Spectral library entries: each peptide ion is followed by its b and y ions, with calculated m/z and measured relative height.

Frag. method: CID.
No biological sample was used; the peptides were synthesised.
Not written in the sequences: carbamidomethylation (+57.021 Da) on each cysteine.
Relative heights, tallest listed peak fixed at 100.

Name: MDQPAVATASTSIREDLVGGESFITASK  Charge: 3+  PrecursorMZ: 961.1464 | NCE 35
peak 375.133 4 = b3
peak 406.230 2 = y4
peak 519.314 1 = y5
peak 543.223 2 = b5
peak 548.288 1 = y11++
peak 642.292 4 = b6
peak 662.343 1 = y13++
peak 666.382 3 = y6
peak 713.329 2 = b7
peak 715.359 2 = b14++
peak 753.414 3 = y7
peak 779.880 2 = b15++
peak 804.915 3 = y15++
peak 814.376 2 = b8
peak 837.394 2 = b16++
peak 861.457 5 = y16++
peak 882.457 3 = y8
peak 885.413 8 = b9
peak 893.936 5 = b17++
peak 904.973 6 = y17++
peak 939.478 15 = y9
peak 943.470 17 = b18++
peak 971.981 2 = b19++
peak 972.445 1 = b10
peak 996.500 20 = y10
peak 999.013 10 = y19++
peak 1000.491 2 = b20++
peak 1034.531 12 = y20++
peak 1065.013 4 = b21++
peak 1073.493 2 = b11
peak 1085.055 23 = y21++
peak 1095.568 8 = y11
peak 1108.529 2 = b22++
peak 1120.574 61 = y22++
peak 1160.525 1 = b12
peak 1170.108 18 = y23++
peak 1182.063 2 = b23++
peak 1205.627 8 = y24++
peak 1208.652 3 = y12
peak 1238.605 6 = b24++
peak 1254.153 100 = y25++
peak 1273.609 1 = b13
peak 1289.129 1 = b25++
peak 1318.182 7 = y26++
peak 1324.647 2 = b26++
peak 1368.163 3 = b27++
peak 1375.696 3 = y27++

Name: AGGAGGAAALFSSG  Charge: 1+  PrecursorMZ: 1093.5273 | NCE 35
peak 371.167 1 = b6
peak 397.172 2 = y4
peak 442.204 2 = b7
peak 510.256 6 = y5
peak 513.242 10 = b8
peak 581.293 9 = y6
peak 584.279 17 = b9
peak 652.330 17 = y7
peak 697.363 50 = b10
peak 723.367 8 = y8
peak 780.389 3 = y9
peak 837.410 9 = y10
peak 844.431 100 = b11
peak 908.447 3 = y11
peak 931.463 44 = b12
peak 965.469 13 = y12
peak 1018.495 42 = b13
peak 1022.490 2 = y13

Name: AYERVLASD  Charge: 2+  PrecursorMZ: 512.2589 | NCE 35
peak 221.077 30 = y2
peak 235.108 7 = b2
peak 292.114 37 = y3
peak 364.150 2 = b3
peak 366.706 1 = b6++
peak 402.224 5 = b7++
peak 405.198 7 = y4
peak 445.740 45 = b8++
peak 476.740 4 = y8++
peak 520.251 4 = b4
peak 619.320 11 = b5
peak 660.367 5 = y6
peak 732.404 100 = b6
peak 789.410 17 = y7
peak 803.441 66 = b7
peak 890.473 13 = b8

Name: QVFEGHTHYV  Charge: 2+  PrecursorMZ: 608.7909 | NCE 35
peak 228.134 18 = b2
peak 281.150 37 = y2
peak 328.661 1 = y5++
peak 349.666 5 = b6++
peak 357.172 9 = y6++
peak 375.203 6 = b3
peak 400.190 4 = b7++
peak 418.208 12 = y3
peak 421.693 18 = y7++
peak 468.720 12 = b8++
peak 495.227 33 = y8++
peak 504.245 13 = b4
peak 519.256 34 = y4
peak 544.762 15 = y9++
peak 550.251 100 = b9++
peak 561.267 10 = b5
peak 656.315 13 = y5
peak 698.326 11 = b6
peak 713.337 33 = y6
peak 799.373 1 = b7
peak 842.379 16 = y7
peak 936.432 21 = b8
peak 989.448 77 = y8

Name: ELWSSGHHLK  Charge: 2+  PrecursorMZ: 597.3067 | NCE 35
peak 243.134 7 = b2
peak 260.197 13 = y2
peak 339.688 1 = y6++
peak 383.204 9 = y7++
peak 397.256 24 = y3
peak 399.182 2 = b7++
peak 429.213 8 = b3
peak 467.712 31 = b8++
peak 476.243 100 = y8++
peak 516.245 9 = b4
peak 524.254 18 = b9++
peak 532.785 25 = y9++
peak 534.315 12 = y4
peak 591.336 14 = y5
peak 660.299 7 = b6
peak 678.368 49 = y6
peak 765.400 99 = y7
peak 797.358 15 = b7
peak 934.417 20 = b8
peak 951.480 47 = y8
peak 1047.501 28 = b9